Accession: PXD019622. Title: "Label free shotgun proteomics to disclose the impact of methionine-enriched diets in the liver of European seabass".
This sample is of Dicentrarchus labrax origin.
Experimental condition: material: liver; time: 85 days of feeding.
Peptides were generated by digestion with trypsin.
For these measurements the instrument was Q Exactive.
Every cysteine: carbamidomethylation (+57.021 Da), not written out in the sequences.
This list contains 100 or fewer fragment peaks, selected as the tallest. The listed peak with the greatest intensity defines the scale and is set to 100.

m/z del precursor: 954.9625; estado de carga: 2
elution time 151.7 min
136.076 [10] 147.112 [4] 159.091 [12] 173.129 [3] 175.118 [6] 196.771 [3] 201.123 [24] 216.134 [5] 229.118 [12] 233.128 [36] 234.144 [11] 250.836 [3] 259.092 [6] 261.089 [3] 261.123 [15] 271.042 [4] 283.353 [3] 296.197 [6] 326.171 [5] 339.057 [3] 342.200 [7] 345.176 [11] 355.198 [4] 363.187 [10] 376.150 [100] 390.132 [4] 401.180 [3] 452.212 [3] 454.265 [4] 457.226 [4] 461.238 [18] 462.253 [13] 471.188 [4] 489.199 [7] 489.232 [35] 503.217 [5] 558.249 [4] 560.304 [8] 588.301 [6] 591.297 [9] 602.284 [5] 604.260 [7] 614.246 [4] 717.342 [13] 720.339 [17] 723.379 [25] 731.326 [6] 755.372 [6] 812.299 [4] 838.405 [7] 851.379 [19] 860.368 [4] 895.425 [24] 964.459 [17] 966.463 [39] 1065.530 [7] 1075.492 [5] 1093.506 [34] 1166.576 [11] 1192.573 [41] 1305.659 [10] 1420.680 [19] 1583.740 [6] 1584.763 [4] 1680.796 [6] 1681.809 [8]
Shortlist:
#1 DLPYDIVELMEEVESK [0.99]
Mods: none; Formula: C84H133N17O31S; Precursor error: +1.6 ppm; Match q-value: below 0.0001; Source protein: Carboxymuconolactone decarboxylase-like domain-containing protein (si:ch211-175m2.5, A0A8C4F960); Location: 63-78; Species: Dicentrarchus labrax; Measured neutral mass: 1907.910 Da; Order not shown by the fragments: D1-L2
Peak identities: y1 at 147.112, y2 at 234.144, y3 at 363.187, y4 at 462.253, y5 at 591.297, y6 at 720.339, y7 at 851.379, y8 at 964.459, y9 at 1093.506, y10 at 1192.573, y11 at 1305.659, y12 at 1420.680, y13 at 1583.740, y14 at 1680.796, b2 at 229.118, b3 at 326.171, b4 at 489.232, b5 at 604.260, b6 at 717.342, y2-H2O at 216.134, y3-H2O at 345.176, y9-H2O at 1075.492, a2 at 201.123, a4 at 461.238, internal PY-CO at 233.128, internal EE at 259.092, internal ME at 261.089, internal PY at 261.123, internal IVE at 342.200, internal PYD at 376.150, internal MEE at 390.132, internal DIVE at 457.226, internal MEEV at 489.199, internal ELME at 503.217, internal PYDIV at 588.301, imm. Y at 136.076, y14+i at 1681.809